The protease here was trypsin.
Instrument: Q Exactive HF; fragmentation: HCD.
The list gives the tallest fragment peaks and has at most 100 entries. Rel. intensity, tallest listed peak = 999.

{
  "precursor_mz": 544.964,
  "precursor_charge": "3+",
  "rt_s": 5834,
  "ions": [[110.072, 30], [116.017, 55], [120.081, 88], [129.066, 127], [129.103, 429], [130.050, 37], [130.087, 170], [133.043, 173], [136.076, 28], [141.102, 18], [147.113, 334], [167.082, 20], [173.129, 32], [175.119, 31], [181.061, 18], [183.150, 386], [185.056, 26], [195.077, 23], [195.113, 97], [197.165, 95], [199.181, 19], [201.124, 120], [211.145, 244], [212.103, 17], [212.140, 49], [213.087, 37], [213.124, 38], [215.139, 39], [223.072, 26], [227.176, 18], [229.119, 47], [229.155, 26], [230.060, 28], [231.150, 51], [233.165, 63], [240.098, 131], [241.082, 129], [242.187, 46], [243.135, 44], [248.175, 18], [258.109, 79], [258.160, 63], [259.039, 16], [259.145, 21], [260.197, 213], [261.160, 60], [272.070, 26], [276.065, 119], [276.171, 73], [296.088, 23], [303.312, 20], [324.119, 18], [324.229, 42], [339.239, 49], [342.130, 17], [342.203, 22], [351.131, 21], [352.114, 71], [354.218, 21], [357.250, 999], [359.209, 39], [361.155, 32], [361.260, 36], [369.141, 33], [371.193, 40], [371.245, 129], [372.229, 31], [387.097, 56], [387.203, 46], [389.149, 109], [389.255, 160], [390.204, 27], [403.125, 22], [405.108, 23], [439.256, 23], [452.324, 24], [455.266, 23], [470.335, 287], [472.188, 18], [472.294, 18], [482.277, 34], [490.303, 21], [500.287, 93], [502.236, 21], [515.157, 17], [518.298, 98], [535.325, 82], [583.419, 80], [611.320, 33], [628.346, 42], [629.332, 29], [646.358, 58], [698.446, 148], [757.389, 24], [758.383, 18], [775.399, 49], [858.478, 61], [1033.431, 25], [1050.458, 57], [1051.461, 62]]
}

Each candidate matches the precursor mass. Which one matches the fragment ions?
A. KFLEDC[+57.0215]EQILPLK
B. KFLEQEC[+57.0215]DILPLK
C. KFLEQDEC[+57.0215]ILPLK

KFLEQEC[+57.0215]DILPLK, labeled B. How many b and y ions does each candidate match? 9 for A, 13 for B and 11 for C.

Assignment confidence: secure, 99%
Explained peaks:
m/z 120.081: immonium F
m/z 129.103: y(1)-H2O
m/z 130.087: y(1)-NH3
m/z 133.043: immonium C(cam)
m/z 147.113: y(1)
m/z 183.150: internal-LP-CO
m/z 199.181: internal-IL-CO
m/z 201.124: internal-DI-CO
m/z 211.145: internal-LP
m/z 215.139: internal-LE-CO
m/z 227.176: internal-IL
m/z 229.119: internal-DI
m/z 233.165: internal-FL-CO
m/z 240.098: internal-EQ-H2O
m/z 242.187: y(2)-H2O
m/z 243.135: internal-LE
m/z 248.175: a(2)
m/z 258.109: internal-EQ
m/z 258.160: b(2)-H2O
m/z 259.145: b(2)-NH3
m/z 260.197: y(2)
m/z 261.160: internal-FL
m/z 276.065: internal-C[+57.0215]D
m/z 276.171: b(2)
m/z 324.229: internal-ILP
m/z 339.239: y(3)-H2O
m/z 342.203: internal-DIL
m/z 357.250: y(3)
m/z 361.260: a(3)
m/z 371.193: internal-LEQ
m/z 371.245: b(3)-H2O
m/z 372.229: b(3)-NH3
m/z 387.097: internal-EC[+57.0215]D-H2O
m/z 389.149: internal-C[+57.0215]DI
m/z 389.255: b(3)
m/z 390.204: internal-FLE
m/z 405.108: internal-EC[+57.0215]D
m/z 439.256: internal-DILP
m/z 452.324: y(4)-H2O
m/z 470.335: y(4)
m/z 490.303: a(4)
m/z 500.287: b(4)-H2O
m/z 502.236: internal-C[+57.0215]DIL
m/z 518.298: b(4)
m/z 583.419: y(5)
m/z 628.346: b(5)-H2O
m/z 629.332: b(5)-NH3
m/z 646.358: b(5)
m/z 698.446: y(6)
m/z 757.389: b(6)-H2O
m/z 775.399: b(6)
m/z 858.478: y(7)
m/z 1033.431: b(8)-NH3
m/z 1050.458: b(8)
m/z 1051.461: b(8) iso1